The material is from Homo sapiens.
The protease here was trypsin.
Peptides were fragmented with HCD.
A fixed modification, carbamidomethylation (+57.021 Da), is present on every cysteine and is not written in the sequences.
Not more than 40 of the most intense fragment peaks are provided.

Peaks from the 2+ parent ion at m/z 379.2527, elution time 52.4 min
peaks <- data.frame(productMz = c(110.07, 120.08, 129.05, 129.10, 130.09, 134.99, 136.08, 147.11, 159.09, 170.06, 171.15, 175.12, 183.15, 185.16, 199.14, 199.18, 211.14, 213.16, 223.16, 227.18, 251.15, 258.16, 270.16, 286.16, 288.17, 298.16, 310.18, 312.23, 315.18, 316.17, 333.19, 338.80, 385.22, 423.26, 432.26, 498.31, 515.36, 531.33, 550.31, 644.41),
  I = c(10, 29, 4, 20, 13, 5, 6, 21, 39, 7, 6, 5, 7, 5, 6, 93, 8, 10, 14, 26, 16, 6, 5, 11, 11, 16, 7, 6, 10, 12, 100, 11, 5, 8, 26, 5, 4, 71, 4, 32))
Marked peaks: 147.11: y1+ | 333.19: y2+ | 432.26: y3+ | 531.33: y4+ | 644.41: y5+ | 227.18: b2+ | 129.10: y1-H2O+ | 130.09: y1-NH3+ | 315.18: y2-H2O+ | 316.17: y2-NH3+ | 199.18: a2+ | 171.15: int VV-CO | 185.16: int LV-CO | 199.14: int VV | 213.16: int LV | 258.16: int VW-CO | 286.16: int VW | 312.23: int LVV | 385.22: int VVW | 498.31: int LVVW | 159.09: immonium W
Suggested sequence: ILVVWK
ID confidence: secure
Competing matches: none close
Elemental formula: C39H64N8O7 | Theoretical neutral mass: 756.4898 Da | Precursor mass error: +1.4 ppm | Explained intensity: 75% | Source protein: NHL repeat-containing protein 2 (NHLRC2, Q8NBF2) | Measured neutral mass: 756.491 Da